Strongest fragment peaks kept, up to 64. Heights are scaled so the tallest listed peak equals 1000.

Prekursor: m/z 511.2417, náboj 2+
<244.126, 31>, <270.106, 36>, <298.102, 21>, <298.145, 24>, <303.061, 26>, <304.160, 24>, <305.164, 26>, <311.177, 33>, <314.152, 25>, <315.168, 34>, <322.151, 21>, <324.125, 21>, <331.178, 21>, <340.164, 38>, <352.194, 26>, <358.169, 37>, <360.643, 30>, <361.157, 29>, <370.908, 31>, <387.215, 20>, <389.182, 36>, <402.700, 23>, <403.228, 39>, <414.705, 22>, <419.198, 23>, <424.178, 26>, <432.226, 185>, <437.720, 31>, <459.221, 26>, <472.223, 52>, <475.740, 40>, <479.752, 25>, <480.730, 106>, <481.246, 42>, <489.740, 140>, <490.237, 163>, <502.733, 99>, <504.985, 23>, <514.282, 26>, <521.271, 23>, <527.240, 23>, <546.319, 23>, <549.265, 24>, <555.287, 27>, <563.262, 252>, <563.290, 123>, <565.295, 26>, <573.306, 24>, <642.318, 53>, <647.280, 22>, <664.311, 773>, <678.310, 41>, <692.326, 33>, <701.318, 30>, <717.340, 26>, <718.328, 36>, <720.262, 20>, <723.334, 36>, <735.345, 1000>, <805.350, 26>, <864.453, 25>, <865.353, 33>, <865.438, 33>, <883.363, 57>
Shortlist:
1) [Carbamyl]-DKATC[Carbamidomethyl]VER | fairly high, 85%
Formula: C39H68N14O16S | Explained intensity: 59% | Cleavages seen: 7 of 7 | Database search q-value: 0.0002 | Observed mass: 1020.469 Da
Ion assignments:
* 270.106 = b2-NH3
* 304.160 = y2
* 340.164 = b3-H2O
* 358.169 = b3
* 361.157 = internal TC[Carbamidomethyl]V
* 403.228 = y3
* 424.178 = b7++
* 432.226 = y7++
* 459.221 = b4
* 502.733 = precursor-NH3++
* 563.262 = y4
* 647.280 = y5-NH3
* 664.311 = y5
* 717.340 = y6-H2O
* 718.328 = b6
* 735.345 = y6

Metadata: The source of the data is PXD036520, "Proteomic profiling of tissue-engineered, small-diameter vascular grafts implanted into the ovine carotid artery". This one is from Ovis aries. The enzyme used for digestion was trypsin. The experiment used timsTOF Pro as its mass spectrometer.